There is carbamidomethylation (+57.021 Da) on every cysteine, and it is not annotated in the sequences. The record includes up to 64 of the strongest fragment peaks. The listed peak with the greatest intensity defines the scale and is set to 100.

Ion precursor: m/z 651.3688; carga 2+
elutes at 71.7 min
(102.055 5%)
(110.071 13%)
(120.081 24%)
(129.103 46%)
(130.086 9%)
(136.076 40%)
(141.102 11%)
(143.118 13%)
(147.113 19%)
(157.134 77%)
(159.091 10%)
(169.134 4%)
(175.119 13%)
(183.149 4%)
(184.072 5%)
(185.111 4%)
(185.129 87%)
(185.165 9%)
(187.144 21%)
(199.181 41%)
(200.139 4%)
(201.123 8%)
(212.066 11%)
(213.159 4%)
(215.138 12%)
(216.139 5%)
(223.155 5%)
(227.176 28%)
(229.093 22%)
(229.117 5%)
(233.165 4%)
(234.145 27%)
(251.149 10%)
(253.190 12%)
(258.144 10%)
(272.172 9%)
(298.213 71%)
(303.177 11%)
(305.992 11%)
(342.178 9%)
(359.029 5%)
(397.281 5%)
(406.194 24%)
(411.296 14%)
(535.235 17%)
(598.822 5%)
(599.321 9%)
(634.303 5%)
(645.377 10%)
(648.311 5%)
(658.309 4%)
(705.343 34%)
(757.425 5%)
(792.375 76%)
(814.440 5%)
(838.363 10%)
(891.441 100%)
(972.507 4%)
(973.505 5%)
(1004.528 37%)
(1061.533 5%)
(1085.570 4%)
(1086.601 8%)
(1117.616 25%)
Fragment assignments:
- y_9, 891.441
- b_2, 185.129
- a_2, 157.134
- y_8, 792.375
- b_3, 298.213
- y_1-18, 129.103
- internal IL-28, 199.181
- y_10, 1004.528
- y_7, 705.343
- internal IL, 227.176
- y_2, 234.145
- y_11, 1117.616
- y_4, 406.194
- y_1, 147.113
- y_5, 535.235
- b_4, 411.296
- internal SGL, 258.144
- y_1-17, 130.086
- internal IV-28, 185.165
- immonium E, 102.055
- internal IV, 213.159
Putative peptide: AILIVSGLEGDSK [very strong]
Modified residues: none | Calculated monoisotopic mass: 1300.7238 Da | Error: -0.6 ppm | Intensity explained: 66% | Bonds covered: 9 of 12 | Protein match: ABC-type transport system, multidrug-family ATP-binding/permease (CD630_22110, Q186A1) | Location: 125-137 | Taxon: Clostridioides difficile | Observed mass: 1300.723 Da | Stretches of unproven order: A1-I2, G7-L8, G10-D11

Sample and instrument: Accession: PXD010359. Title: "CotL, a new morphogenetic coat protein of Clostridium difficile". The sample comes from Clostridioides difficile 630. Sample conditions: strain: 630; material: spores; extract: total spore proteins, urea 8 M. Cleaved with trypsin. Mass spectrometer Q Exactive HF, fragmentation HCD.